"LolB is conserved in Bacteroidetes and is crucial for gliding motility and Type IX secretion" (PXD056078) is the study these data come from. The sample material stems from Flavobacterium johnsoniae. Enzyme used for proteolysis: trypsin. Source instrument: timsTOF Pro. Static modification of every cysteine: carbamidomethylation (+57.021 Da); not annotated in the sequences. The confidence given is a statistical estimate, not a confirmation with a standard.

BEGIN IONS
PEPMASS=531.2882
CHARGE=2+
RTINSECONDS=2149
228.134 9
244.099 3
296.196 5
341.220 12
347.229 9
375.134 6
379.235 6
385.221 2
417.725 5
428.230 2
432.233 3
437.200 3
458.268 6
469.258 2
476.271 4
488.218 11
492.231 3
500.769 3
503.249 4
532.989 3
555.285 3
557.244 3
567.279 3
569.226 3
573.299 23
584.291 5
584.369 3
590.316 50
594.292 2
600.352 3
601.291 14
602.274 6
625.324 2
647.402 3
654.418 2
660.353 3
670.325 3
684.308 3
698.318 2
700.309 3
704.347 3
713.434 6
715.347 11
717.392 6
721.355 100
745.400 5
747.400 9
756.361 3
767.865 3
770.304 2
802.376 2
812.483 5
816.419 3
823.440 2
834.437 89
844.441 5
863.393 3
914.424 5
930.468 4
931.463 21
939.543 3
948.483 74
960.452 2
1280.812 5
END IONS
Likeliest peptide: INLMNELSK 99%
Modifications: none
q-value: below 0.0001
Protein match: Signal recognition particle receptor FtsY (ftsY, A0A1M6WQJ9)
Protein positions: 214-222
Taxon: Flavobacterium johnsoniae
Measured neutral mass: 1060.562 Da
Stretches of unproven order: L7-K9
Ions assigned:
- y3, 347.23
- y4, 476.27
- y5, 590.32
- y6, 721.36
- y7, 834.44
- y7 2+, 417.73
- y8, 948.48
- b2, 228.13
- b3, 341.22
- b6, 715.35
- y7-H2O, 816.42
- y8-H2O, 930.47
- y8-NH3, 931.46
- b6-NH3, 698.32
- internal MNE, 375.13
- internal LMNE, 488.22